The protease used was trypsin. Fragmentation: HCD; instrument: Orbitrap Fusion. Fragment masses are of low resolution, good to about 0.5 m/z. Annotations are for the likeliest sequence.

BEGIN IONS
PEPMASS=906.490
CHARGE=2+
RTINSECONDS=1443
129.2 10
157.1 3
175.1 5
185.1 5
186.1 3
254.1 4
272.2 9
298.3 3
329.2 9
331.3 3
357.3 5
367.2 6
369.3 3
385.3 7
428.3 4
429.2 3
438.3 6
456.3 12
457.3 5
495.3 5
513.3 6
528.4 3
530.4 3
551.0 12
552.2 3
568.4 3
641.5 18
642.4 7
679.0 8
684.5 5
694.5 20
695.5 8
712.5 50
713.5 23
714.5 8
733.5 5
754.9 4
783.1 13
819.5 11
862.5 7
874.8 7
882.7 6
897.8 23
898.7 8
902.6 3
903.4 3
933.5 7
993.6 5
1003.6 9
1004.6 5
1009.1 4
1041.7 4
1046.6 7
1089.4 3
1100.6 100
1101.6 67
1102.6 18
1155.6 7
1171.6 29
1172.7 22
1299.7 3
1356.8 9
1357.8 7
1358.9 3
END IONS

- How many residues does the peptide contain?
  Peptide length = 20 residues.

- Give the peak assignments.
  175.1,y1 +R
329.2,y3 +PG
568.4,y6 +PAA
819.5,y9 +PGP
1003.6,y11 +PS
1100.6,y12 +P
551.0,y12++
1171.6,y13 +A
1299.7,y14 +K
1356.8,y15 +G
679.0,y15++
185.1,b2 +SP
272.2,b3 +S
385.3,b4 +L
456.3,b5 +A
513.3,b6 +G
641.5,b7 +K
712.5,b8 +A
993.6,b11 +PPS
254.1,b3-H2O
367.2,b4-H2O
438.3,b5-H2O
495.3,b6-H2O
694.5,b8-H2O
357.3,a4
428.3,a5
684.5,a8
897.8,p-H2O++
457.3,b5 isotope
642.4,b7 isotope
713.5,b8 isotope
1004.6,y11 isotope
1101.6,y12 isotope
1172.7,y13 isotope
1357.8,y15 isotope

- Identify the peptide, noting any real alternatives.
  1. SPSLAGKAPPSPGPPAAPGR	99%

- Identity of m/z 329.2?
  The signal at m/z 329.2 corresponds to y3, namely the last 3 residues (PGR), charge 1+.

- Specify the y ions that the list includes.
  y1, y3, y6, y9, y11, y12, y13, y14 and y15.